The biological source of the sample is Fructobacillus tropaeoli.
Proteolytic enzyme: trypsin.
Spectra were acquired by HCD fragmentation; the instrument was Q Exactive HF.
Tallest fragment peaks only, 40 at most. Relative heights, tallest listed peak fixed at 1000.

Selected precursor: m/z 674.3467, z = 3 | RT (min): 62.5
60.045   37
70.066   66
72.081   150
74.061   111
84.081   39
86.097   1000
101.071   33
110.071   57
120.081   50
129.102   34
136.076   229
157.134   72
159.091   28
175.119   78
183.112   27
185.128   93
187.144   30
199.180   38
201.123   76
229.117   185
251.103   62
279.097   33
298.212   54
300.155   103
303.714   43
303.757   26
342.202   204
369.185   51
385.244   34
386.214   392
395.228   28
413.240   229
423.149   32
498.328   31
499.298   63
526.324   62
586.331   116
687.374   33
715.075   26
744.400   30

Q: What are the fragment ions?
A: 175.12 y1; 386.21 y3; 499.30 y4; 586.33 y5; 687.37 y6; 744.40 y7; 229.12 b2; 342.20 b3; 413.24 b4; 526.32 b5; 369.19 y3-NH3; 395.23 b4-H2O; 201.12 a2; 385.24 a4; 498.33 a5; 157.13 internal-LA-CO; 185.13 internal-LA; 251.10 internal-DY-CO; 279.10 internal-DY; 298.21 internal-LAI; 300.16 internal-DLA; 423.15 internal-DYGS; 60.05 imm. S; 70.07 imm. P; 74.06 imm. T; 86.10 imm. L/I; 136.08 imm. Y

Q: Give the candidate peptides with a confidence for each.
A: LDLAILDYGSDTGTSLPNR
P(correct): 99%

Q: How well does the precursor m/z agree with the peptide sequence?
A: The calculated m/z comes out at 674.3444, for an error of +3.4 ppm.